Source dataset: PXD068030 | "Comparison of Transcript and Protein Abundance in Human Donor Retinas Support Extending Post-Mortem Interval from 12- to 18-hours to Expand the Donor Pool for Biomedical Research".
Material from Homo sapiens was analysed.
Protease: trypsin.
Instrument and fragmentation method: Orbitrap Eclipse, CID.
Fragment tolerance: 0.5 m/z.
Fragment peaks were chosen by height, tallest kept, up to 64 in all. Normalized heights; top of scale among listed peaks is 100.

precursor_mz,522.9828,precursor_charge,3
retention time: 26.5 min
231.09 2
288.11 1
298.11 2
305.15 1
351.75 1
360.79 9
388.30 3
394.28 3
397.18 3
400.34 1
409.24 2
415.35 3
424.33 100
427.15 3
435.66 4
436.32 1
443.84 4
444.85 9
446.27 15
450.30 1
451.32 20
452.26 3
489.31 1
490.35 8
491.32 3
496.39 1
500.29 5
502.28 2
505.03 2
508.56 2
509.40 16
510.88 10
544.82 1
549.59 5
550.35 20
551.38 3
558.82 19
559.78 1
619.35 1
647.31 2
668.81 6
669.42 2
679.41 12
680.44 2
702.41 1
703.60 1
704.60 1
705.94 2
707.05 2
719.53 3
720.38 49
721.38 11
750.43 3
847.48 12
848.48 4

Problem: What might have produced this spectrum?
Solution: TEGK(tmtpro)PAEVK(tmtpro)
Certainty: confident

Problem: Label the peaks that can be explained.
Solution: 451.32 y1, 550.35 y2, 679.41 y3, 750.43 y4, 847.48 y5, 424.33 y5²⁺, 668.81 y7²⁺, 446.27 y7³⁺, 720.38 b4, 360.79 b4²⁺, 444.85 b6²⁺, 509.40 b7²⁺, 558.82 b8²⁺, 415.35 y5-H2O²⁺, 500.29 b7-H2O²⁺, 452.26 y1+i, 551.38 y2+i, 680.44 y3+i, 721.38 b4+i, 848.48 y5+i

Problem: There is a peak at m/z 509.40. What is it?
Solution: m/z 509.40: b7²⁺, the first 7 residues (TEGKPAE), charge 2+.

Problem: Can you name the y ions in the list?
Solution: y1, y2, y3, y4, y5 and y7.